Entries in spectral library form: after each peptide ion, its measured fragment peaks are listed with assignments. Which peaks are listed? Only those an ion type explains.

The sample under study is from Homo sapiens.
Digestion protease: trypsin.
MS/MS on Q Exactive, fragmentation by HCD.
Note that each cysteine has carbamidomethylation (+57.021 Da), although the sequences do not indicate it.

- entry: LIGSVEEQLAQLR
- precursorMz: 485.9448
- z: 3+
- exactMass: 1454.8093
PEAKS
101.071:241(imm. Q) 102.055:313(imm. E) 175.119:515(y1) 199.180:999(a2) 227.175:292(b2)
271.176:143(y2-17) 288.202:207(y2) 313.185:133(internal-QLA) 416.260:300(y3) 600.381:719(y5)
711.416:213(y6-17) 728.440:240(y6) 857.477:169(y7)
P(correct): 99%